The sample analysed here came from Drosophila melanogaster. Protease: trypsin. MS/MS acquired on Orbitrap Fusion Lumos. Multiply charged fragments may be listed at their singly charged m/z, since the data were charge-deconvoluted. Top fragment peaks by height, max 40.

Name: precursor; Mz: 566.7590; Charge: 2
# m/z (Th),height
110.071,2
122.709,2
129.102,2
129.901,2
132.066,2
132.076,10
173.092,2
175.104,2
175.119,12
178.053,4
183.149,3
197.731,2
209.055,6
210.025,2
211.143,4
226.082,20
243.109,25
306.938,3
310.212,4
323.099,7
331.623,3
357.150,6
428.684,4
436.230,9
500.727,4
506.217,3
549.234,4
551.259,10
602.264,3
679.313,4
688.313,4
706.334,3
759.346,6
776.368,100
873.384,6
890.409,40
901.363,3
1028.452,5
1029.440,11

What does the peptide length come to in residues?
Number of residues: 9.

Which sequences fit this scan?
NQNPQDFNR - 0.99

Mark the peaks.
175.119 -> y1, 436.230 -> y3, 551.259 -> y4, 679.313 -> y5, 776.368 -> y6, 890.409 -> y7, 243.109 -> b2, 357.150 -> b3, 759.346 -> y6-NH3, 873.384 -> y7-NH3, 226.082 -> b2-NH3

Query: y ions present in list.
y1, y3, y4, y5, y6 and y7.

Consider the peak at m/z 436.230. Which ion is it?
The signal at m/z 436.230 corresponds to y3, namely the last 3 residues (FNR), charge 1+.

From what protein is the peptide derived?
IP16222p1 (CG5792-RD, G4LU74), residues 289 to 297 (shared; other genes: 2).

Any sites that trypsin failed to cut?
Missed sites: 0.